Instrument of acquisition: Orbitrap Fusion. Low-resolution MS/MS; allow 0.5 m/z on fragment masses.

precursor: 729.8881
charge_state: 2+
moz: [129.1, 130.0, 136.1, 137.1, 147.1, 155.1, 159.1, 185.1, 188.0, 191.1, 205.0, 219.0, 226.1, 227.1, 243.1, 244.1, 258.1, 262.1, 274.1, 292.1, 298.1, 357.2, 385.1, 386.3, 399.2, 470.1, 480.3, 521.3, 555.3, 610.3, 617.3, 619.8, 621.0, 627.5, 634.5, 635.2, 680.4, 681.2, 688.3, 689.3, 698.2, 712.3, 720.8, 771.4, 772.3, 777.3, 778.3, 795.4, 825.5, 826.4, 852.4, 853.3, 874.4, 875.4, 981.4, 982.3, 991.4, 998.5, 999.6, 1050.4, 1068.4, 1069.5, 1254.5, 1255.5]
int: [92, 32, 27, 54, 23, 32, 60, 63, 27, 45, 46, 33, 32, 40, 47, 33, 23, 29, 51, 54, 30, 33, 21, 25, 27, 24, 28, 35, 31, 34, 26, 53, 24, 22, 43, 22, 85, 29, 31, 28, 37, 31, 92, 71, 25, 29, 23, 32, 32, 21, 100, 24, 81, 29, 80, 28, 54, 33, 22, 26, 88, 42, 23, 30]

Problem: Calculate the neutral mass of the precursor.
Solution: Computed: 1457.762 Da. Method: (m/z − 1.00728) × 2.

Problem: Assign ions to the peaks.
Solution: 720.8 p-H2O(2+); 771.4 y6; 292.1 y2; 137.1 y1-H2O; 274.1 y2-H2O; 191.1 a2; 634.5 y5; 521.3 y4; 998.5 y8; 219.0 b2; 825.5 b7; 155.1 y1; 688.3 b6; 617.3 y5-NH3; 772.3 y6+i; 386.3 y6(2+); 999.6 y8+i; 826.4 b7+i

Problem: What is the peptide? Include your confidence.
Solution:
#1 AFNQNIHLTQHK[+8.0142]: 99%